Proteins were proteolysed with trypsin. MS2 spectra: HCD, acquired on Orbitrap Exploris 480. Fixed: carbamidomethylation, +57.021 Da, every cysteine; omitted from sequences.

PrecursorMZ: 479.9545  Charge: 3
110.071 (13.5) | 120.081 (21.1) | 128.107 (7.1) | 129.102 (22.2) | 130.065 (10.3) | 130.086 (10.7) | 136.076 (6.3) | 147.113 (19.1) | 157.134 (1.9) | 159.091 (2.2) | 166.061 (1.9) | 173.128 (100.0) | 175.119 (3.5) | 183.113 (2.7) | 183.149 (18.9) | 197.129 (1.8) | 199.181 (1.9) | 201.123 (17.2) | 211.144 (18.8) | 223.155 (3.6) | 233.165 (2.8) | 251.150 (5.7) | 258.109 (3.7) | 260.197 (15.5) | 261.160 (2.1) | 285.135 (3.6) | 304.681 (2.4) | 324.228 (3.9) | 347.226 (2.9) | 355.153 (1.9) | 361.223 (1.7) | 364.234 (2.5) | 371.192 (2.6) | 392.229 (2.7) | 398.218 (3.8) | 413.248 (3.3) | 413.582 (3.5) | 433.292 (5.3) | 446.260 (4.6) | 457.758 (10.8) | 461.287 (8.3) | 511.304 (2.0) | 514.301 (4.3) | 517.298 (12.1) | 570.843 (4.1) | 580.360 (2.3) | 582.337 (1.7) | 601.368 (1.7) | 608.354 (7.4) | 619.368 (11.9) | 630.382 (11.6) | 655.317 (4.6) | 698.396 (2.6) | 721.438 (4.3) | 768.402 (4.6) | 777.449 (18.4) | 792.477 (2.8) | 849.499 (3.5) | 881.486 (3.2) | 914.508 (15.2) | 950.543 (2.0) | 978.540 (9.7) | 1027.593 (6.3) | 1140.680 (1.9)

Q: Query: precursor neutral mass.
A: 1436.842 Da, found by subtracting 1.00728 from the m/z and multiplying the difference by 3.

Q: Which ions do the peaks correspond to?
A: 147.113 y1+ +K, 260.197 y2+ +I, 446.260 y4+ +GE, 517.298 y5+ +A, 630.382 y6+ +L, 777.449 y7+ +F, 914.508 y8+ +H, 457.758 y8++, 1027.593 y9+ +L, 514.301 y9++, 1140.680 y10+ +L, 570.843 y10++, 619.368 y11++ +P, 413.248 y11+++, 201.123 b2+ +TV, 129.102 y1-H2O+, 130.086 y1-NH3+, 183.113 b2-H2O+, 173.128 a2+, 183.149 int PL-CO, 197.129 int VP, 211.144 int PL, 223.155 int LH-CO, 233.165 int FL-CO, 251.150 int LH, 258.109 int AGE, 261.160 int FL, 285.135 int HF, 324.228 int PLL, 364.234 int LLH, 371.192 int LAGE, 398.218 int LHF, 461.287 int PLLH, 511.304 int LLHF, 608.354 int PLLHF, 721.438 int PLLHFL, 110.071 imm H, 120.081 imm F, 413.582 y11+++ M+1

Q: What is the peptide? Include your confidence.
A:
#1 TVPLLHFLAGEIK [0.99]